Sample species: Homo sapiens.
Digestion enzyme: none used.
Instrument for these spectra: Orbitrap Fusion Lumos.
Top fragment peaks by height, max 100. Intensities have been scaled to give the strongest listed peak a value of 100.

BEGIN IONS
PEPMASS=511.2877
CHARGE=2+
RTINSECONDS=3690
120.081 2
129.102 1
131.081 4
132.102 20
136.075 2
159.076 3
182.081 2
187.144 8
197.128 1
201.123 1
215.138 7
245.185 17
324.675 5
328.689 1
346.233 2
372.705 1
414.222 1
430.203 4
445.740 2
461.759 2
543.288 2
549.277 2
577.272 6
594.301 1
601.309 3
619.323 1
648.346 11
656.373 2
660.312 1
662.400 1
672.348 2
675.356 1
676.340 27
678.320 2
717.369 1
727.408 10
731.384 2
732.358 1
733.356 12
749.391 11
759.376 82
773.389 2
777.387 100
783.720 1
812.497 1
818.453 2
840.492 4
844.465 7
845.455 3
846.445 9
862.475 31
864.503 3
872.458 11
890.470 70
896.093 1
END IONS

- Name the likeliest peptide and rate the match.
  SADRFVTLL
Estimated probability: 99%

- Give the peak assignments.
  [(777.387, "b7"), (759.376, "b7-H2O"), (890.470, "b8"), (862.475, "a8"), (676.340, "b6"), (132.102, "y1"), (245.185, "y2"), (648.346, "a6"), (749.391, "a7"), (872.458, "b8-H2O"), (187.144, "internal TL-CO"), (215.138, "internal TL"), (577.272, "b5"), (430.203, "b4"), (131.081, "a2"), (159.076, "b2"), (445.740, "b8++"), (120.081, "immonium F"), (549.277, "a5"), (346.233, "y3"), (201.123, "internal VT"), (197.128, "internal TL-H2O")]

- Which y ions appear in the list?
  y1, y2 and y3.

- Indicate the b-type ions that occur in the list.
  b2, b4, b5, b6, b7 and b8.

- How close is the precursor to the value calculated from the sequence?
  The error is +0.4 ppm relative to the theoretical m/z of 511.2875.